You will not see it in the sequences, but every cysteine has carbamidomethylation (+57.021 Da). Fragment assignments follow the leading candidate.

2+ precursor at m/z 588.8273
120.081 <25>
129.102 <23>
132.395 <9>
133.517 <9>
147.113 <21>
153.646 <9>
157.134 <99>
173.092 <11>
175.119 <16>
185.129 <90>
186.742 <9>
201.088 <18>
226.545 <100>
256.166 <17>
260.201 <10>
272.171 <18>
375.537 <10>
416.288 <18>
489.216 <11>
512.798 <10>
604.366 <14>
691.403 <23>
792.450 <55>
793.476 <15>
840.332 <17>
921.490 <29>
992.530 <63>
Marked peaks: 147.113 y1, 416.288 y4, 604.366 y6, 691.403 y7, 792.450 y8, 921.490 y9, 992.530 y10, 185.129 b2, 256.166 b3, 129.102 y1-H2O, 157.134 a2, 173.092 internal AE-CO, 201.088 internal AE
Possible sequences:
1) ALAETSSTGLVK 0.99
Mods: none; Precursor error: +0.2 ppm; Explained intensity: 64%; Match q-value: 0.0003; Measured neutral mass: 1175.640 Da

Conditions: The sample material stems from Fomitopsis pinicola. For digestion, trypsin was used. The instrument in this experiment was Orbitrap Exploris 480.